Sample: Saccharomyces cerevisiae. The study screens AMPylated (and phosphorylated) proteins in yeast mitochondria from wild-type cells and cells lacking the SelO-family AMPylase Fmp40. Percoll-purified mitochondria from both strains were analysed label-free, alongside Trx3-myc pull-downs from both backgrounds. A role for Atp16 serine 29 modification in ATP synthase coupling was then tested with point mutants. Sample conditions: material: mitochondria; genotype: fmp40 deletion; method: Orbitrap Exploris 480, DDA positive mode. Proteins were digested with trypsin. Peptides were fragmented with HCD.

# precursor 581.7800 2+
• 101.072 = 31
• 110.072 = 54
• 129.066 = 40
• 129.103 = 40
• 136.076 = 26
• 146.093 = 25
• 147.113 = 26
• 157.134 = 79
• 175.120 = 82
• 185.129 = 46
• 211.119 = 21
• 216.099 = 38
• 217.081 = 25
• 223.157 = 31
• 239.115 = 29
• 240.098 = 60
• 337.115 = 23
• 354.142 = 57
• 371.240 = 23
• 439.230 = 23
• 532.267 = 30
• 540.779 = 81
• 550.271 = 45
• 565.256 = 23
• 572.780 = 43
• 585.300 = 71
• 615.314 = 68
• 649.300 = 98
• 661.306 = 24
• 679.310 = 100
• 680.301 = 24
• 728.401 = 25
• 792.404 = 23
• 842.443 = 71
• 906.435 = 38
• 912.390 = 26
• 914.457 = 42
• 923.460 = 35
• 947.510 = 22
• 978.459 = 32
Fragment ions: 175.120: y1; 550.271: y4; 679.310: y5; 792.404: y6; 906.435: y7; 371.240: y3-64; 615.314: y5-64; 661.306: y5-18; 728.401: y6-64; 842.443: y7-64; 239.115: b2-18; 240.098: b2-17; 354.142: b3-17; 101.072: a1; 572.780: precursor-18(2+)
Peptide call: QQNIEDM[Oxidation]LR
Probability: 99%
Modified residues: oxidation on M7
Molecular formula: C46H79N15O18S
Monoisotopic mass: 1161.5448 Da
Mass error: +0.5 ppm
Species: Saccharomyces cerevisiae
Observed mass: 1161.545 Da